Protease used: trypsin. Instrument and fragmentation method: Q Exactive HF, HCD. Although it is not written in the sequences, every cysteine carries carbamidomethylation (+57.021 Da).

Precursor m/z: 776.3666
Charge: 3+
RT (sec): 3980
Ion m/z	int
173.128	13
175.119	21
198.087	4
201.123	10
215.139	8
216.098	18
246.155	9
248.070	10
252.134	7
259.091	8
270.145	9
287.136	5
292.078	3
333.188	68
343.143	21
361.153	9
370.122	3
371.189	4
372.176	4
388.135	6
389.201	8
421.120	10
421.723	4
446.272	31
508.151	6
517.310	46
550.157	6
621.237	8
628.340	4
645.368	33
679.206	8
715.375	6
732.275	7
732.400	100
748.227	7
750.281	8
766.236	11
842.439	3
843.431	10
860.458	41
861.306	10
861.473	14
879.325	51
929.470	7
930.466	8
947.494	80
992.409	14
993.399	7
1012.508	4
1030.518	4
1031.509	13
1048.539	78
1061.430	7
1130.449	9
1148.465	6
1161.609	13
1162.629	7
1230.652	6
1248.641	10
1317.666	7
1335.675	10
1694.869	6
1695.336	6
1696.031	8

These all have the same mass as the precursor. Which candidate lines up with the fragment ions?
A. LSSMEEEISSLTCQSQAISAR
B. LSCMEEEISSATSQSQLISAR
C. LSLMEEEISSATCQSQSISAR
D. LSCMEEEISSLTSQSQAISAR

D.

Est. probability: 99%
Ion assignments:
m/z 173.13: a2
m/z 175.12: y1
m/z 198.09: internal-SQ-H2O
m/z 201.12: b2
m/z 215.14: internal-LT
m/z 216.10: internal-SQ
m/z 246.16: y2
m/z 248.07: internal-SC
m/z 259.09: internal-EE
m/z 287.14: internal-SQA
m/z 292.08: internal-CM
m/z 333.19: y3
m/z 343.14: b3-H2O
m/z 361.15: b3
m/z 370.12: internal-EEE-H2O
m/z 372.18: internal-EEI
m/z 388.14: internal-EEE
m/z 389.20: internal-SSLT
m/z 421.12: internal-CME
m/z 421.72: y8-H2O^2
m/z 446.27: y4
m/z 508.15: internal-SCME
m/z 517.31: y5
m/z 621.24: b5
m/z 628.34: y6-NH3
m/z 645.37: y6
m/z 715.38: y7-NH3
m/z 732.28: b6-H2O
m/z 732.40: y7
m/z 750.28: b6
m/z 842.44: y8-H2O
m/z 843.43: y8-NH3
m/z 860.46: y8
m/z 861.31: b7-H2O
m/z 879.33: b7
m/z 929.47: y9-H2O
m/z 930.47: y9-NH3
m/z 947.49: y9
m/z 992.41: b8
m/z 1030.52: y10-H2O
m/z 1031.51: y10-NH3
m/z 1048.54: y10
m/z 1061.43: b9-H2O
m/z 1148.47: b10-H2O
m/z 1161.61: y11
m/z 1230.65: y12-H2O
m/z 1248.64: y12
m/z 1317.67: y13-H2O
m/z 1335.68: y13